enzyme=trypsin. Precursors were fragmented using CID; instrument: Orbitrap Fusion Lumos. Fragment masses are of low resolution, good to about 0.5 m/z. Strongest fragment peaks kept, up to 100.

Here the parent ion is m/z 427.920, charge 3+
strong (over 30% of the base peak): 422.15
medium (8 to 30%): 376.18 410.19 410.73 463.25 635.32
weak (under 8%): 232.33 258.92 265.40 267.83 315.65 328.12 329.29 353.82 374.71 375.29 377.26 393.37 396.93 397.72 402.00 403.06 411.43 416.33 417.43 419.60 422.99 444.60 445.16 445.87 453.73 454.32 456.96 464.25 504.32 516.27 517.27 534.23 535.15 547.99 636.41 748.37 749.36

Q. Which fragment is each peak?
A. 376.18 y1 +K(tmt) | 463.25 y2 +S | 534.23 y3 +A | 267.83 y3^2 | 635.32 b3 +(tmt)-FEE | 748.37 b4 +L | 374.71 b4^2 | 410.19 b5^2 +A | 516.27 y3-H2O | 422.15 precursor-H2O^3 | 464.25 y2 iso1 | 636.41 b3 iso1 | 749.36 b4 iso1

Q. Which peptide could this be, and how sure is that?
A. (tmt)-FEELASK(tmt) (confidence 95%)